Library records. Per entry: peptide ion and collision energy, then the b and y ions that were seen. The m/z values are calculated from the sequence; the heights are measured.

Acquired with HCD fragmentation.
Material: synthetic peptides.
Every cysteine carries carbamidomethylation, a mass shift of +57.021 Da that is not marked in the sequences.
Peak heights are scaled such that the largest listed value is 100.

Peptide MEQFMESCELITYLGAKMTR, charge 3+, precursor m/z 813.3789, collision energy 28
175.119:44 = y1
261.090:43 = b2
389.149:58 = b3
536.217:11 = b4
663.361:29 = y6
778.402:36 = y13^2+
821.918:52 = y14^2+
886.440:63 = y15^2+
939.508:32 = y8
951.960:91 = y16^2+
1025.494:100 = y17^2+
1040.556:57 = y9
1089.523:32 = y18^2+
1153.640:22 = y10

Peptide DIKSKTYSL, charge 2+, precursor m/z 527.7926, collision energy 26
219.134:22 = y2
229.118:15 = b2
357.213:3 = b3
382.197:4 = y3
413.737:86 = y7^2+
418.729:4 = b7^2+
444.245:5 = b4
462.245:11 = b8^2+
470.279:100 = y8^2+
483.245:3 = y4
572.340:4 = b5
611.340:6 = y5
673.388:4 = b6
698.372:52 = y6
826.467:47 = y7
836.451:9 = b7
923.483:4 = b8

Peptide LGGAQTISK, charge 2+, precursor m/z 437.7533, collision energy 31
147.113:12 = y1
171.113:20 = b2
228.134:9 = b3
234.145:13 = y2
299.171:1 = b4
347.229:5 = y3
448.277:9 = y4
528.278:4 = b6
576.335:9 = y5
647.372:5 = y6
704.394:34 = y7
761.415:100 = y8

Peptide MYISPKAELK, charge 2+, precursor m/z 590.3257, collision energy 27
147.113:16 = y1
260.197:44 = y2
295.111:100 = b2
343.216:7 = y6^2+
386.732:11 = y7^2+
389.239:2 = y3
408.195:18 = b3
443.274:35 = y8^2+
460.277:4 = y4
460.731:1 = b8^2+
495.227:9 = b4
524.805:32 = y9^2+
588.372:4 = y5
592.280:1 = b5
685.424:47 = y6
772.456:77 = y7
791.412:2 = b7
885.540:69 = y8
920.455:25 = b8
1033.539:7 = b9
1048.604:16 = y9

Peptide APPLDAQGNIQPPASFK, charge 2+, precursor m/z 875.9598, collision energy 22
147.113:6 = y1
169.097:20 = b2
379.234:11 = b4
381.213:8 = y3
494.261:9 = b5
549.303:7 = y5
565.298:10 = b6
646.356:100 = y6
693.357:22 = b7
750.378:7 = b8
774.414:15 = y7
791.915:40 = y15^2+
840.441:77 = y16^2+
977.505:8 = b10
1058.563:30 = y10
1105.564:57 = b11
1186.621:13 = y11
1257.659:13 = y12
1372.686:11 = y13
1582.822:21 = y15

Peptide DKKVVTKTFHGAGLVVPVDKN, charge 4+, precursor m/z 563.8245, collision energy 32
133.061:10 = y1
244.129:22 = b2
261.156:10 = y2
286.656:63 = y5^2+
336.190:5 = y6^2+
372.224:5 = b3
376.183:17 = y3
414.572:1 = b11^3+
438.251:1 = b12^3+
442.266:1 = y8^2+
457.258:14 = b13^3+
471.293:10 = b4
475.251:10 = y4
494.952:11 = b14^3+
506.295:2 = y10^2+
527.975:2 = b15^3+
570.361:6 = b5
572.304:100 = y5
592.843:2 = b10^2+
593.349:2 = b17^3+
621.354:2 = b11^2+
656.872:3 = b12^2+
671.372:8 = y6
685.383:15 = b13^2+
741.925:59 = b14^2+
770.441:2 = y7
791.459:59 = b15^2+
799.504:1 = b7
840.993:10 = b16^2+